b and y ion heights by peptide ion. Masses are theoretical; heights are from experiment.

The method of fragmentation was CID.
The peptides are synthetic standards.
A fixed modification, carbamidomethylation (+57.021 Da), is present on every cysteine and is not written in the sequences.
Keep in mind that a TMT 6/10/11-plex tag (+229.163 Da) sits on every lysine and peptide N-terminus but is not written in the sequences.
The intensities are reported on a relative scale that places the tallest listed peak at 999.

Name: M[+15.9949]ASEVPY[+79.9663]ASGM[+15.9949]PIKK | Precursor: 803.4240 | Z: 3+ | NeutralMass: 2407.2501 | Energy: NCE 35
|m/z|intensidade|atribuição|
|---:|---:|---:|
|367.270|160|y2^2+|
|376.276|260|y1|
|377.206|130|b1|
|423.812|20|y3^2+|
|448.243|50|b2|
|472.339|899|y4^2+|
|535.275|50|b3|
|545.857|120|y5^2+|
|574.367|170|y6^2+|
|617.883|120|y7^2+|
|653.402|80|y8^2+|
|664.317|380|b4|
|733.534|150|y2|
|763.386|999|b5|
|774.917|230|y9^2+|
|823.443|729|y10^2+|
|846.618|30|y3|
|860.439|10|b6|
|872.977|250|y11^2+|
|937.499|30|y12^2+|
|943.670|420|y4|
|981.015|140|y13^2+|
|1016.533|310|y14^2+|
|1090.706|70|y5|
|1103.468|30|b7|
|1147.727|20|y6|
|1174.505|50|b8|
|1234.759|30|y7|
|1261.537|10|b9|
|1318.559|30|b10|
|1465.594|110|b11|
|1675.731|10|b13|
$$$$

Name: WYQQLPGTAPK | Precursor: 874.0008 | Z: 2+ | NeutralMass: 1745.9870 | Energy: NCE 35
|m/z|intensidade|atribuição|
|---:|---:|---:|
|376.276|110|y1|
|416.250|90|b1|
|473.328|460|y2|
|544.366|80|y3|
|579.313|110|b2|
|645.413|50|y4|
|702.435|40|y5|
|707.371|120|b3|
|799.488|999|y6|
|835.430|300|b4|
|912.572|100|y7|
|948.514|839|b5|
|1040.630|50|y8|
|1045.567|20|b6|
|1102.588|30|b7|
|1168.689|70|y9|
|1203.636|110|b8|
|1274.673|180|b9|
|1331.752|80|y10|
|1371.726|20|b10|
$$$$

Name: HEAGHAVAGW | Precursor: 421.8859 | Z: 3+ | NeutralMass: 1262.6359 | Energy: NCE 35
|m/z|intensidade|atribuição|
|---:|---:|---:|
|205.097|210|y1|
|248.639|40|b2^2+|
|262.119|190|y2|
|284.158|20|b3^2+|
|333.156|80|y3|
|367.229|50|b1|
|381.198|210|b5^2+|
|384.693|30|y8^2+|
|416.717|30|b6^2+|
|466.251|400|b7^2+|
|496.272|20|b2|
|501.770|450|b8^2+|
|530.280|999|b9^2+|
|567.309|30|b3|
$$$$

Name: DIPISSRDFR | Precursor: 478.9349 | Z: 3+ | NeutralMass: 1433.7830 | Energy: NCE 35
|m/z|intensidade|atribuição|
|---:|---:|---:|
|322.187|350|y2|
|345.197|20|b1|
|458.281|30|b2|
|499.795|10|b7^2+|
|545.804|30|y9^2+|
|557.309|999|b8^2+|
|630.843|10|b9^2+|
$$$$

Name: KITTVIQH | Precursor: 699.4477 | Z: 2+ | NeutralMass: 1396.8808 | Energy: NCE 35
|m/z|intensidade|atribuição|
|---:|---:|---:|
|248.648|40|y4^2+|
|284.135|20|y2|
|397.219|40|y3|
|451.807|30|b4^2+|
|496.288|20|y4|
|501.342|130|b5^2+|
|557.884|300|b6^2+|
|587.428|70|b1|
|597.336|30|y5|
|621.913|999|b7^2+|
|801.560|20|b3|
|811.467|10|y7|
|902.608|20|b4|
|1001.676|110|b5|
|1114.760|220|b6|
|1242.819|230|b7|
$$$$